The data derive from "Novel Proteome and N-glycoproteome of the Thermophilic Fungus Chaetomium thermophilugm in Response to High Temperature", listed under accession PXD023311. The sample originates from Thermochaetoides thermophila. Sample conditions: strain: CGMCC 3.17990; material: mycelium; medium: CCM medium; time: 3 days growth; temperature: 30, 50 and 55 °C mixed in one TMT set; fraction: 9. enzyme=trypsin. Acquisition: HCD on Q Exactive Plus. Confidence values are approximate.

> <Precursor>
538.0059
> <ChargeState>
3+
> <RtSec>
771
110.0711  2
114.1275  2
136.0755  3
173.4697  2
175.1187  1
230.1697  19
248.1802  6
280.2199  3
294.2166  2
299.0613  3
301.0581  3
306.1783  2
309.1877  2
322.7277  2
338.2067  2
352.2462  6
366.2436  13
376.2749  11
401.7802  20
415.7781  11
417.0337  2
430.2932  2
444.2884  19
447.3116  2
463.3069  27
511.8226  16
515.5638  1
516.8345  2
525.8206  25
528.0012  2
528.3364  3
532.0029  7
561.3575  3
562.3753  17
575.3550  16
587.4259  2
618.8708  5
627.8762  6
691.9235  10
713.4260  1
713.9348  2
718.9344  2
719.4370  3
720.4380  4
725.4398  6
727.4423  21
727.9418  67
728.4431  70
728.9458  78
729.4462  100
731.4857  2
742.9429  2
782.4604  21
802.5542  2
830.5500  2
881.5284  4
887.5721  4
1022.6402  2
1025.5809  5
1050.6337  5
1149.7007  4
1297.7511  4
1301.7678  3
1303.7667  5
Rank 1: (tmt)-K(tmt)GSVGYVSK(tmt) - near certain, 99%
Cleavages seen: 8 of 8
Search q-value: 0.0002
Taxon: Chaetomium thermophilum
Order not fixed by the main ion series: none
Assigned peaks: 136.08 -> Y immonium; 230.17 -> whole tag; 294.22 -> b_1²⁺; 322.73 -> b_2²⁺; 366.24 -> b_3²⁺; 376.27 -> y_1; 415.78 -> b_4²⁺; 444.29 -> b_5²⁺; 463.31 -> y_2; 525.82 -> b_6²⁺; 532.00 -> precursor-H2O³⁺; 562.38 -> y_3; 575.36 -> b_7²⁺; 587.43 -> b_1; 618.87 -> b_8²⁺; 725.44 -> y_4; 731.49 -> b_3; 782.46 -> y_5; 802.55 -> a_4; 830.55 -> b_4; 881.53 -> y_6; 887.57 -> b_5; 1022.64 -> a_6; 1025.58 -> y_8; 1050.63 -> b_6; 1149.70 -> b_7